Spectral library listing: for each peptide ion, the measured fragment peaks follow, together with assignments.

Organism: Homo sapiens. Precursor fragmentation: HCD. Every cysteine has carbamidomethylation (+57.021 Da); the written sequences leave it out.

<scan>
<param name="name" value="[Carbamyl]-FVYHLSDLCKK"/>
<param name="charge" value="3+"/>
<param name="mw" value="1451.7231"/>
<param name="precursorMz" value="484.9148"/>
<MZ>110.071 120.081 129.102 130.065 130.086 132.102 133.043 136.075 138.066 147.112 159.091 163.086 166.061 173.128 175.119 177.101 191.081 199.180 201.123 219.149 223.156 227.174 228.113 235.143 245.128 246.126 247.144 251.150 271.123 272.106 273.135 274.121 274.665 275.208 284.102 289.132 292.131 301.129 316.151 357.250 388.869 400.197 414.212 420.192 432.236 435.238 453.209 466.241 476.184 491.756 492.263 500.765 513.281 547.270 548.323 564.783 566.300 573.301 573.791 582.297 612.340 616.277 631.832 663.351 715.342 726.328 729.360 742.388 750.379 763.411 845.461 863.463 888.392 889.392 1000.521</MZ>
<rel_int>21.9 100.0 24.8 3.1 5.8 1.4 4.5 13.5 1.3 8.2 4.3 45.0 4.8 7.2 1.7 2.7 19.9 2.9 1.9 23.7 5.1 1.1 1.3 4.7 6.3 1.9 4.1 7.8 2.3 1.7 5.3 2.7 3.5 5.3 6.3 6.8 1.3 27.4 1.4 1.3 1.4 11.2 6.3 2.2 1.4 6.2 2.4 1.5 1.6 2.8 1.8 29.5 1.5 1.6 6.7 1.8 1.5 1.5 1.3 22.7 1.5 2.1 10.8 3.7 1.5 1.3 1.4 3.3 17.6 2.1 2.0 21.6 1.5 1.7 4.7</rel_int>
<annotation>"H immonium" "F immonium" "y1-H2O" "" "y1-NH3" "" "C(cam) immonium" "Y immonium" "" "y1" "" "a1" "" "internal LS-CO" "" "" "b1" "" "internal LS" "" "internal HL-CO" "" "" "" "" "internal LC-CO" "" "internal HL" "" "" "internal YH-CO" "internal LC" "y4++" "y2" "" "internal CK" "" "internal YH" "internal LSD" "" "" "internal VYH" "internal YHL" "" "y7++" "y3" "b3" "" "internal SDLC" "y8-H2O++" "" "y8++" "internal VYHL" "" "y4" "" "" "" "" "y9++" "" "" "y10++" "y5" "" "" "" "" "y6" "" "y7-H2O" "y7" "" "" "y8"</annotation>
</scan>
Assignment confidence: confident

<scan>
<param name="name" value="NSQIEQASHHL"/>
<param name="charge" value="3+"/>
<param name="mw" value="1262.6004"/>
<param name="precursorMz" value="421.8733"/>
<MZ>110.071 115.050 119.049 129.066 129.102 130.086 133.061 136.076 147.112 157.061 167.053 174.087 175.118 181.060 183.076 185.055 185.164 197.128 198.086 199.071 200.102 202.082 214.155 215.139 216.098 217.082 225.122 226.082 233.092 240.097 243.133 244.093 245.076 247.128 249.636 269.160 272.171 275.124 275.208 279.096 282.647 283.143 296.087 312.128 313.114 322.138 330.141 337.671 338.163 344.144 365.688 371.189 393.680 402.192 405.190 406.217 408.138 411.197 412.727 425.211 443.222 447.231 467.740 468.247 477.246 482.734 493.248 494.266 498.265 514.255 522.765 523.257 525.254 545.367 546.286 548.760 549.254 554.255 564.288 572.274 575.284 580.280 581.297 617.292 622.323 632.340 644.433 666.328 672.282 674.337 675.322 692.345 721.391 786.349 803.380 821.389 831.375 853.433 934.468 944.449</MZ>
<rel_int>33.3 11.2 13.4 25.4 46.5 9.8 5.8 100.0 19.5 24.3 7.8 26.2 13.5 13.7 13.0 9.5 5.8 23.8 9.9 9.0 15.5 24.2 13.4 17.5 37.2 19.6 5.6 29.9 15.0 13.4 16.0 16.7 29.5 9.4 9.2 75.2 36.0 11.8 19.3 12.9 9.6 9.0 9.1 12.3 11.6 10.5 21.2 10.5 21.7 9.4 9.6 9.7 29.1 51.1 10.5 19.7 14.0 17.7 11.2 10.0 15.8 11.1 31.3 34.0 9.6 9.1 50.2 9.9 34.0 8.7 15.2 33.9 10.3 13.7 11.4 8.6 13.3 9.9 60.4 10.9 14.1 11.8 8.9 9.5 21.9 18.2 23.1 10.9 5.8 12.3 36.2 26.8 15.3 19.1 27.5 36.4 27.9 8.5 17.3 29.3</rel_int>
<annotation>"H immonium" "" "" "" "" "" "" "" "" "" "" "a2" "" "" "" "b2-NH3" "" "" "" "" "" "b2" "" "" "" "" "" "" "" "" "" "" "" "y4++" "" "y2" "" "" "" "" "y5++" "" "" "b3-H2O" "b3-NH3" "" "b3" "y6-H2O++" "y6-NH3++" "" "" "internal QIE" "" "y7-H2O++" "" "y3" "" "y7++" "" "b4-H2O" "b4" "" "y8++" "" "" "" "y4" "" "" "" "y9-H2O++" "y9-NH3++" "" "" "" "" "" "b5-H2O" "y5" "b5" "y10++" "" "" "" "" "" "" "" "" "y6-H2O" "y6-NH3" "y6" "" "" "y7-H2O" "y7" "" "" "y8" ""</annotation>
</scan>
Assignment confidence: confident

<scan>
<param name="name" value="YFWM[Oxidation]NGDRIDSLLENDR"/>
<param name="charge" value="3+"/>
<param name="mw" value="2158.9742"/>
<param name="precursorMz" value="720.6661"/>
<MZ>101.072 102.055 104.053 110.072 112.087 119.049 120.081 129.066 129.102 130.065 130.087 132.081 133.043 136.076 143.118 147.113 157.133 159.092 169.134 170.061 171.113 173.129 175.086 175.119 178.053 183.149 185.129 185.165 197.128 199.107 199.181 200.140 201.123 210.025 211.144 213.086 213.159 215.139 227.102 228.135 229.118 233.165 235.107 238.120 241.098 242.150 243.134 246.156 253.096 261.161 263.139 276.170 283.144 294.181 311.139 314.116 359.239 377.181 387.162 399.206 404.188 407.266 427.200 458.311 477.246 478.305 493.132 533.231 564.280 572.355 578.294 615.825 643.389 646.315 671.312 701.847 702.353 750.365 757.426 758.872 760.392 765.384 787.387 800.391 832.388 846.434 872.421 884.915 885.427 886.474 887.490 893.430 923.420 925.430 940.422 946.480 961.459 966.960 1017.514 1074.545</MZ>
<rel_int>3.5 6.3 2.4 17.8 5.6 2.1 63.4 2.1 34.9 5.6 12.3 4.8 4.2 100.0 2.5 25.4 7.0 41.5 5.0 8.6 2.4 2.1 6.0 41.0 4.6 5.0 4.4 7.0 6.4 2.5 5.5 4.3 7.9 8.0 5.0 2.4 2.4 5.3 2.5 4.4 2.3 5.0 2.0 2.5 2.1 2.5 4.2 2.1 9.8 4.3 2.7 10.2 49.5 71.1 9.2 19.7 2.7 2.1 2.7 26.8 12.9 12.8 34.5 2.3 2.0 4.4 2.1 9.4 5.4 2.0 4.7 12.1 5.9 10.7 2.1 6.7 7.4 7.5 7.2 18.4 2.2 2.0 6.0 29.7 10.8 22.3 2.5 6.5 4.9 12.1 3.5 45.5 2.1 8.0 5.3 2.3 6.2 8.2 7.0 6.2</rel_int>
<annotation>"" "E immonium" "M immonium" "" "R-NH3 immonium" "" "F immonium" "" "" "" "" "" "" "Y immonium" "" "" "" "W immonium" "" "" "" "internal SL-CO" "" "y1" "" "" "" "" "" "" "" "" "internal SL" "" "" "" "" "internal LE-CO" "" "" "internal ID" "" "" "" "" "" "internal LE" "" "" "" "" "" "a2" "" "b2" "" "" "" "y3-NH3" "" "y3" "" "" "" "" "" "" "y4" "" "" "" "y10++" "" "y5" "" "y12++" "y12++ 13C" "y13-NH3++" "" "y13++" "" "" "" "y14-CH4SO++" "y14++" "y7" "" "" "" "" "" "y15-CH4SO++" "" "y15++" "" "" "y8" "" "" "y9"</annotation>
</scan>
Assignment confidence: confident

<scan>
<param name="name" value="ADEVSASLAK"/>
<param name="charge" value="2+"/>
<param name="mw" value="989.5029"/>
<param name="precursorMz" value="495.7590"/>
<MZ>110.072 115.087 120.081 129.102 130.050 130.086 131.082 138.066 141.055 141.066 145.097 147.113 157.097 159.077 166.062 173.128 175.119 178.134 183.113 185.092 187.071 187.087 199.072 200.140 201.123 206.129 211.108 212.139 213.086 217.082 218.150 223.155 228.097 229.118 230.150 231.097 235.119 240.134 244.166 245.077 246.108 250.119 251.150 254.150 255.661 268.129 272.161 274.186 276.136 286.142 288.119 294.148 298.104 298.136 304.188 316.114 316.148 323.174 327.165 331.199 331.233 341.181 344.145 350.101 351.165 359.191 369.177 373.170 373.255 387.188 397.174 405.182 409.172 410.232 412.215 414.200 415.183 418.266 430.232 432.209 465.956 471.988 478.197 489.303 510.313 562.956 576.335 593.034 601.815 602.321 607.368 617.318 627.262 675.402 710.344 786.434 804.445 819.443 870.466 919.469</MZ>
<rel_int>33.9 2.2 1.8 35.7 2.4 9.0 2.2 2.1 1.9 28.0 2.3 20.9 3.5 28.2 2.4 9.0 3.4 9.1 14.9 7.8 52.3 2.6 2.3 6.3 15.2 2.7 2.6 2.3 3.2 6.1 18.4 38.0 6.7 3.5 28.9 1.9 12.0 5.4 2.0 17.6 5.8 2.7 34.6 2.8 14.8 7.9 3.5 5.8 3.1 2.1 2.4 57.7 3.3 4.4 23.2 34.1 3.0 2.0 2.3 2.1 11.5 8.5 2.9 9.1 10.0 2.4 14.7 2.5 13.1 5.6 6.2 1.9 2.1 1.8 5.7 11.5 12.1 16.8 2.1 98.1 2.1 1.9 2.6 18.8 9.6 2.4 100.0 1.9 2.1 3.6 61.5 1.8 5.1 43.8 2.8 3.4 30.3 14.3 2.2 8.8</rel_int>
<annotation>"" "" "" "y1-H2O" "" "y1-NH3" "" "" "" "" "" "y1" "" "a2" "" "" "" "" "" "" "b2" "" "" "y2-H2O" "y2-NH3" "" "" "" "" "" "y2" "" "internal SAS-H2O" "" "" "" "" "" "" "" "internal SAS" "" "" "internal ASL-H2O" "" "" "internal ASL" "" "" "" "a3" "" "b3-H2O" "" "" "b3" "internal EVS" "" "" "" "y3" "" "internal DEV" "" "" "internal SASL" "" "" "" "a4" "b4-H2O" "" "" "" "" "" "b4" "y4" "" "" "" "" "" "y5" "" "" "y6" "" "" "" "" "" "" "y7" "" "y8-H2O" "y8" "" "" "y9"</annotation>
</scan>
Assignment confidence: confident